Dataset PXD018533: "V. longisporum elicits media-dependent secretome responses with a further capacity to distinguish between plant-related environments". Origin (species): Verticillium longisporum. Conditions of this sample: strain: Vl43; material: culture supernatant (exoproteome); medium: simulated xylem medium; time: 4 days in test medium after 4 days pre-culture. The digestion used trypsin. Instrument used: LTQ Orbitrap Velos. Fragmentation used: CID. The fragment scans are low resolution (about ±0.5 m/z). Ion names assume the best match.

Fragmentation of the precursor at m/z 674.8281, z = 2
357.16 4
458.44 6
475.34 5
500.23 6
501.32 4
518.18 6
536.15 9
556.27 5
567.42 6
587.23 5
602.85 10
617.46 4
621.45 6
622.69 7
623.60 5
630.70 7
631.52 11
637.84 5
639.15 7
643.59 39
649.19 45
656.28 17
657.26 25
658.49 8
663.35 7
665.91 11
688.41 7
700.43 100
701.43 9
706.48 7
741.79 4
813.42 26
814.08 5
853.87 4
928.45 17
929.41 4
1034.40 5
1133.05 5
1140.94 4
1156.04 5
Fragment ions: 475.34 y4 | 518.18 b5-H2O | 536.15 b5 | 643.59 y6 | 649.19 b6 | 665.91 prec-H2O^2+ | 688.41 b7-H2O | 700.43 y7 | 701.43 y7 M+1 | 813.42 y8 | 928.45 y9 | 929.41 y9 M+1
Best match: TDGFDIGPASNVR
Conf.: almost certain, 99%
Mass error: -0.2 ppm | Share of listed intensity explained: 59% | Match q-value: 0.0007 | Measured neutral mass: 1347.642 Da | Peptide ends: one end was not made by the enzyme | Order not shown by the fragments: T1-F4, P8-A9, S10-R13